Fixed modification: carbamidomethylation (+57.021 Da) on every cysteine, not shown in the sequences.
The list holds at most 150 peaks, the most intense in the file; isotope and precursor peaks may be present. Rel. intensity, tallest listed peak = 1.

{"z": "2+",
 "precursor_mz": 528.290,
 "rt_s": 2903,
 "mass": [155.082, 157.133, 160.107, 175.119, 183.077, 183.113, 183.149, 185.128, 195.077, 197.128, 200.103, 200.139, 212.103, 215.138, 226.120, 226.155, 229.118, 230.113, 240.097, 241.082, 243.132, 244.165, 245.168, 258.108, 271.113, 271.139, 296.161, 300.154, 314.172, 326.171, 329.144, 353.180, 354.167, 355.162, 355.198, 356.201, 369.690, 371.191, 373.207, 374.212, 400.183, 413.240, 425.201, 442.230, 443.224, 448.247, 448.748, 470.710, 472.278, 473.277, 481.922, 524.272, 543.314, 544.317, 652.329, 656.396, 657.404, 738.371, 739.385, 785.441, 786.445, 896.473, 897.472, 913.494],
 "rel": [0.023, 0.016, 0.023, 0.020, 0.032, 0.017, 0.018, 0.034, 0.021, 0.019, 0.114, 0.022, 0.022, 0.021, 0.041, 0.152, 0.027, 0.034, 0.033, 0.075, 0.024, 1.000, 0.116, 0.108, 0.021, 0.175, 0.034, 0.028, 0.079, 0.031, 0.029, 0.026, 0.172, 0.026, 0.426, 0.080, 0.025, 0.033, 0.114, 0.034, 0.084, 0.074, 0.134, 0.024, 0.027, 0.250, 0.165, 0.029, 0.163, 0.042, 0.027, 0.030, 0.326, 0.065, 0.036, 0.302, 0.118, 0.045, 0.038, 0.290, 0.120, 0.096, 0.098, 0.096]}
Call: AAQELAVEPK
Confidence in the match: confident
Mods: none; Monoisotopic mass: 1054.5659 Da; Cleavages seen: 7 of 9; From protein: DNA-binding transcriptional regulator NtrC (ntrC, Q9HU59); Protein positions: 330-339; Organism: Pseudomonas aeruginosa; Neutral mass: 1054.565 Da; Order not shown by the fragments: P9-K10
Fragment matches: 157.133 internal LA-CO; 185.128 internal LA; 200.103 internal AQ; 215.138 internal EL-CO; 226.155 y2-H2O; 229.118 internal VE; 230.113 internal QE-CO; 240.097 internal QE-H2O; 243.132 internal EL; 244.165 y2; 245.168 y2 isotope; 258.108 internal QE; 271.139 b3; 296.161 internal ELA-H2O; 300.154 internal AVE; 314.172 internal ELA; 326.171 internal VEP; 329.144 internal AQE; 353.180 internal QEL-H2O; 355.198 y3-H2O; 356.201 y3-H2O isotope; 371.191 internal QEL; 373.207 y3; 374.212 y3 isotope; 400.183 b4; 413.240 internal ELAV; 442.230 internal AQEL; 448.247 y8-H2O++; 448.748 y8-H2O++ isotope; 472.278 y4; 473.277 y4 isotope; 543.314 y5; 544.317 y5 isotope; 656.396 y6; 657.404 y6 isotope; 785.441 y7; 786.445 y7 isotope; 896.473 y8-NH3; 897.472 y8-NH3 isotope; 913.494 y8

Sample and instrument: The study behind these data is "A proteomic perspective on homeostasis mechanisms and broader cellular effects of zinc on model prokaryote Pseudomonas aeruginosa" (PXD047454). This sample is of Pseudomonas aeruginosa PAO1 origin. Proteomic study of how zinc availability affects Pseudomonas aeruginosa, comparing cultures grown in M9 minimal medium with or without 14.2 µM added Zn2+. Strain MPAO1 and a cntM knockout unable to make the zinc-complexing metabolite pseudopaline were used, with biological triplicates analysed by both DDA and DIA. Recorded for this sample: material: cells; medium: M9 minimal medium; time: 16 h (mid-log phase). Proteins were digested with trypsin. Note that the instrument was Q Exactive.